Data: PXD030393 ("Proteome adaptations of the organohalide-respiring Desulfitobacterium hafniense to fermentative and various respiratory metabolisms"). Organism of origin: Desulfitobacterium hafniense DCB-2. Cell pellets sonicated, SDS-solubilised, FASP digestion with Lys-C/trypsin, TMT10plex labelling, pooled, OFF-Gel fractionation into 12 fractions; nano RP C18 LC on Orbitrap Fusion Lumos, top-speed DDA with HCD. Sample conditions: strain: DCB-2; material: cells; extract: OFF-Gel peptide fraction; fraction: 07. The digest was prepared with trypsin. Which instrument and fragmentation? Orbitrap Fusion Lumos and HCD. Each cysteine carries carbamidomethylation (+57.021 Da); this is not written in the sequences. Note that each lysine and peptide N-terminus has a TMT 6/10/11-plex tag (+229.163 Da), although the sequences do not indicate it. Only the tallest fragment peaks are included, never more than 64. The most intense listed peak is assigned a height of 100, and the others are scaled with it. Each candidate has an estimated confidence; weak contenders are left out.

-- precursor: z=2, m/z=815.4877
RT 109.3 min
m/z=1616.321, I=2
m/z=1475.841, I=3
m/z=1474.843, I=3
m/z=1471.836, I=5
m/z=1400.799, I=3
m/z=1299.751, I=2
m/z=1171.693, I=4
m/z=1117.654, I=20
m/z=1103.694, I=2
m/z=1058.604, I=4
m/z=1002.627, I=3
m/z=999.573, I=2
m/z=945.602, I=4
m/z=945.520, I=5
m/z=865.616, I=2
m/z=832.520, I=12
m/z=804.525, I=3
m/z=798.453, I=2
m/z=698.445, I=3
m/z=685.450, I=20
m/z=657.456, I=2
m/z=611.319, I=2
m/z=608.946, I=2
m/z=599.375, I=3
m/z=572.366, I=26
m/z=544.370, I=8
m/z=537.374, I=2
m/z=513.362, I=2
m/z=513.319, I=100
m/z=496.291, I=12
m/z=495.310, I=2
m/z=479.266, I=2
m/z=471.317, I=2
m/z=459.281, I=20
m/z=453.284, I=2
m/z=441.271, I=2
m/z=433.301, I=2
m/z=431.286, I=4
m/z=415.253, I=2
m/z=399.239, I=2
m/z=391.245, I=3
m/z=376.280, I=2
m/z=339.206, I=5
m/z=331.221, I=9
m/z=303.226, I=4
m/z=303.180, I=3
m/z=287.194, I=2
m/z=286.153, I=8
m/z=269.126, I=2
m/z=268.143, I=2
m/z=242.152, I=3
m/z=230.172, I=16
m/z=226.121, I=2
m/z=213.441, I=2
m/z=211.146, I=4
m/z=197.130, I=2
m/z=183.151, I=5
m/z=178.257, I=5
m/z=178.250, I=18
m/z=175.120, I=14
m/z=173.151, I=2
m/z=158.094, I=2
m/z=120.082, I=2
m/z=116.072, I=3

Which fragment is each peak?
y(1) (175.120), y(2) (303.180), y(4) (513.319), y(7) (798.453), y(8) (945.520), y(9) (1058.604), y(10) (1171.693), y(11) (1299.751), b(1) (331.221), b(2) (459.281), b(3) (572.366), b(4) (685.450), b(5) (832.520), b(6) (945.602), b(7) (1002.627), b(8) (1117.654), y(1)-NH3 (158.094), y(2)-NH3 (286.153), y(3)-NH3 (399.239), y(4)-H2O (495.310), y(4)-NH3 (496.291), y(5)-NH3 (611.319), b(2)-H2O (441.271), a(1) (303.226), a(2) (431.286), a(3) (544.370), a(4) (657.456), a(5) (804.525), int PL-CO (183.151), int PL (211.146), int QL (242.152), int PLQ (339.206), imm(F) (120.082), intact tag (230.172)

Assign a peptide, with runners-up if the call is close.
TQLIFLGDPLQR [confident]